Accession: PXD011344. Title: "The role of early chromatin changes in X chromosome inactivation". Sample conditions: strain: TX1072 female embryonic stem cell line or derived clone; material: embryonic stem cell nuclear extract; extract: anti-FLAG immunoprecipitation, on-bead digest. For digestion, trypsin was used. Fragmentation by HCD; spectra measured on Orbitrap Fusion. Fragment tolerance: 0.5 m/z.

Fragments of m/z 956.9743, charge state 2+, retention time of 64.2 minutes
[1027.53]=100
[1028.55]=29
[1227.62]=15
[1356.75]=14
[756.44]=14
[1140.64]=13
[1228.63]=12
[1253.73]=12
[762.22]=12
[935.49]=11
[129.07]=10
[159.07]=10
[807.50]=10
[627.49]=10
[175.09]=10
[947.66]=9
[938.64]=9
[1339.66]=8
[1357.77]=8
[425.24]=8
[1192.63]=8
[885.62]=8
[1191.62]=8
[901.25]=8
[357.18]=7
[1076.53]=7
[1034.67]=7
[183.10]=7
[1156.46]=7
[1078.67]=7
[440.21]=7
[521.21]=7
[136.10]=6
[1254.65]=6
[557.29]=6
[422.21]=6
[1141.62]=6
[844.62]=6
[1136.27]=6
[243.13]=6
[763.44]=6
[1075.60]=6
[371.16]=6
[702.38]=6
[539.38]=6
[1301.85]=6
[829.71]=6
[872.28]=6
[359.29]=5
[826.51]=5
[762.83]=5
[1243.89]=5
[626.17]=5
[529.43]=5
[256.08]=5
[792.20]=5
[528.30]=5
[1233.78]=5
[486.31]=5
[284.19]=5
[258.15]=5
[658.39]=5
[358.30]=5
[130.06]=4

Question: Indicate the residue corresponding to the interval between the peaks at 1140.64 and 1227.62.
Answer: The distance between the peaks is 86.98, which fits the residue mass of serine (S), 87.03.

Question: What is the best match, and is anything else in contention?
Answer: ELAGSVESLPSSPWNSPR (99%)

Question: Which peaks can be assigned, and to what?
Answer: 175.09 = y1 +R, 359.29 = y3 +SP, 756.44 = y6 +PWN, 1027.53 = y9 +PSS, 1140.64 = y10 +L, 1227.62 = y11 +S, 1356.75 = y12 +E, 243.13 = b2 +EL, 371.16 = b4 +AG, 557.29 = b6 +SV, 1254.65 = b13, 826.51 = y7-NH3, 1339.66 = y12-NH3, 440.21 = b5-H2O, 539.38 = b6-H2O, 529.43 = a6, 658.39 = a7, 159.07 = immonium W, 1028.55 = y9 M+1, 1141.62 = y10 M+1, 1228.63 = y11 M+1, 1357.77 = y12 M+1

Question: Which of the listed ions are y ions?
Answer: y1, y3, y6, y9, y10, y11 and y12.